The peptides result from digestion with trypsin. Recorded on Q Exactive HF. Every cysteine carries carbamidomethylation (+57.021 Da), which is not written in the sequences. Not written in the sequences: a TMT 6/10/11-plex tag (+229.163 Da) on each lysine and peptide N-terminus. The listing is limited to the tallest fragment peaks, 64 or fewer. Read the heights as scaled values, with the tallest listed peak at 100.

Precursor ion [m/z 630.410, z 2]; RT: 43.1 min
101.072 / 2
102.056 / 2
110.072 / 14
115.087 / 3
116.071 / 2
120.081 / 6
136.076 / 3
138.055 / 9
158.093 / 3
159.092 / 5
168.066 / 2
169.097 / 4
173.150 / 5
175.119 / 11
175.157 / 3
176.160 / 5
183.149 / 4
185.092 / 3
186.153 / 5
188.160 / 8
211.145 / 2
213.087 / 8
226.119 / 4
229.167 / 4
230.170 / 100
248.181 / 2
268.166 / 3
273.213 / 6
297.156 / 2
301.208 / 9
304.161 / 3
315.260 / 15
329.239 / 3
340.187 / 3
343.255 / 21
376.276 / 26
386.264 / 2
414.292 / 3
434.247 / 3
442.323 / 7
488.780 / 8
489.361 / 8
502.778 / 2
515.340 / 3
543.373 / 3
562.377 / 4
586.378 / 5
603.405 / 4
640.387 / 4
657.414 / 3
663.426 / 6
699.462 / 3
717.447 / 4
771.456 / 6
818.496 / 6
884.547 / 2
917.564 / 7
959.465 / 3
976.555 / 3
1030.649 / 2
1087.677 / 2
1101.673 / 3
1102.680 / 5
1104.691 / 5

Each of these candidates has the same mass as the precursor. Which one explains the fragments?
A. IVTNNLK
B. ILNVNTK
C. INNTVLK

Candidate A: IVTNNLK. The matched b and y ions number 12 for A, 4 for B and 6 for C.

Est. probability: 98%
Assignments:
230.170 → intact tag
315.260 → a1
343.255 → b1
376.276 → y1
442.323 → b2
489.361 → y2
543.373 → b3
586.378 → y3-NH3
603.405 → y3
640.387 → b4-NH3
657.414 → b4
717.447 → y4
771.456 → b5
818.496 → y5
884.547 → b6
917.564 → y6